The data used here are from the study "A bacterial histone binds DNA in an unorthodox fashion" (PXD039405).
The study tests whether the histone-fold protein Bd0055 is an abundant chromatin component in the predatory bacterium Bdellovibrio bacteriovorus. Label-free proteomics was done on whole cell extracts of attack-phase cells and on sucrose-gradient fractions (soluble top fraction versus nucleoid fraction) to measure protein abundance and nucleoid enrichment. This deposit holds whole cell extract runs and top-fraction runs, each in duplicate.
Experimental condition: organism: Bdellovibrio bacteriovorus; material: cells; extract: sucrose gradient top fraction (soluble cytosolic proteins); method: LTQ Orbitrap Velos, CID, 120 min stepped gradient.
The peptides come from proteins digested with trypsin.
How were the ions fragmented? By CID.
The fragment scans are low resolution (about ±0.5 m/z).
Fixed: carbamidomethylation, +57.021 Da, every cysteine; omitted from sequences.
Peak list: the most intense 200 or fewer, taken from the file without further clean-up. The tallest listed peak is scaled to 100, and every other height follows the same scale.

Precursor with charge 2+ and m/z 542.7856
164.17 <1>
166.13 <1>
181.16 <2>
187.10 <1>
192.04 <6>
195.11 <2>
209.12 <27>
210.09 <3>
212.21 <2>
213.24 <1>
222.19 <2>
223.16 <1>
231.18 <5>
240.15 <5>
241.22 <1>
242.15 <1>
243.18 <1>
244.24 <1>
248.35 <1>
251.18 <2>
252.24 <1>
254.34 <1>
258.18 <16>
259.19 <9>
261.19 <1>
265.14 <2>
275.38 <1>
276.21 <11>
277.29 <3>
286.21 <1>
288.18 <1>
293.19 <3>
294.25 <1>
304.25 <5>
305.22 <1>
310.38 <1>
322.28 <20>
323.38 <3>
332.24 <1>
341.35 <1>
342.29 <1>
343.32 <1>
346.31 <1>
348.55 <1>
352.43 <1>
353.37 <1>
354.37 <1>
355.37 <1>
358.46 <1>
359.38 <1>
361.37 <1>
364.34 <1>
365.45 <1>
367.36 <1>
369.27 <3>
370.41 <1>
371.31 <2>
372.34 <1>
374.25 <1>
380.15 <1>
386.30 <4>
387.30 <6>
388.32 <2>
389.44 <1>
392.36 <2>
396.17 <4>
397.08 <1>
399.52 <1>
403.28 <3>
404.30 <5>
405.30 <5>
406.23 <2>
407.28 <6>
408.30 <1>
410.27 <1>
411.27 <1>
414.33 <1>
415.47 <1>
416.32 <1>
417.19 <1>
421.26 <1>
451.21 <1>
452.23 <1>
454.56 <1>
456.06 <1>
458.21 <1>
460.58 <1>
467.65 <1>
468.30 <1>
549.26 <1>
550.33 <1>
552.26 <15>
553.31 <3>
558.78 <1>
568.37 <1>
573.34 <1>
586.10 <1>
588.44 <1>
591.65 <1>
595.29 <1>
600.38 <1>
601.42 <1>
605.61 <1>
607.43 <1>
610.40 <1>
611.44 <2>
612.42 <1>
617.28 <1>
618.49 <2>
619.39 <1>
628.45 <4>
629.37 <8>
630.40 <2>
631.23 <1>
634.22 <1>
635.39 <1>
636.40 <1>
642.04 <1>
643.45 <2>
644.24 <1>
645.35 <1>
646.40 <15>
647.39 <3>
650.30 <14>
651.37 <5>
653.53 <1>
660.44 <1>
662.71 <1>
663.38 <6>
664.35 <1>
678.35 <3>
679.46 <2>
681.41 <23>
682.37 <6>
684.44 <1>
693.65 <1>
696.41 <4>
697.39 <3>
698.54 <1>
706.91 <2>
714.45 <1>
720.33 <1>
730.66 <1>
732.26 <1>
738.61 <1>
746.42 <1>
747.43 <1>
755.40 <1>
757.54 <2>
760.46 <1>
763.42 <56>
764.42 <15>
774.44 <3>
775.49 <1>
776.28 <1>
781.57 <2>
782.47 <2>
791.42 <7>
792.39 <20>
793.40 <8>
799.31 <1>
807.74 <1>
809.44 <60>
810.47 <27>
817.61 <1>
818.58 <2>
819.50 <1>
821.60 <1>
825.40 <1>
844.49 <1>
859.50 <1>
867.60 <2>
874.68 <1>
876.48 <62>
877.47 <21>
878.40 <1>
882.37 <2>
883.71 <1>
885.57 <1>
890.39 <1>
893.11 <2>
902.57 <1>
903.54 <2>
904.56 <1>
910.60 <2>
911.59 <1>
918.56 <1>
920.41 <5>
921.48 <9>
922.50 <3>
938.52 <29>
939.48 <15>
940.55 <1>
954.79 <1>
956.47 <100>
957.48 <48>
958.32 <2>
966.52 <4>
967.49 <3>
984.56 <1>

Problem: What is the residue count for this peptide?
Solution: Its length is 8 residues.

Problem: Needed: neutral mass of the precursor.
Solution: 1083.557 Da, from (m/z − 1.00728) × 2.

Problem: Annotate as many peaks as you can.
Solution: 552.26 y4, 681.41 y5 +E, 809.44 y6 +Q, 956.47 y7 +F, 404.30 b3 +KFQ, 646.40 b5 +EI, 938.52 b7 +YE, 663.38 y5-H2O, 386.30 b3-H2O, 387.30 b3-NH3, 628.45 b5-H2O, 629.37 b5-NH3, 920.41 b7-H2O, 921.48 b7-NH3, 258.18 b2-H2O or y2-H2O, 276.21 y2 or b2, 792.39 b6-NH3 or y6-NH3, 553.31 y4 M+1, 630.40 b5-NH3 M+1, 647.39 b5 M+1, 664.35 y5-H2O M+1, 682.37 y5 M+1, 810.47 y6 M+1, 922.50 b7-NH3 M+1, 957.48 y7 M+1

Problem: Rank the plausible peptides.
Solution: KFQEIYEK
Estimated confidence: 99%

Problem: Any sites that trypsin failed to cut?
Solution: Yes: after K1 (1 in all).

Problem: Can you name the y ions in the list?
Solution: y4, y5, y6 and y7.

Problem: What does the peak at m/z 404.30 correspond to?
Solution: That's b3 at m/z 404.30, in other words the first 3 residues (KFQ), charge 1+.

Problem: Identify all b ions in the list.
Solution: b3, b5 and b7.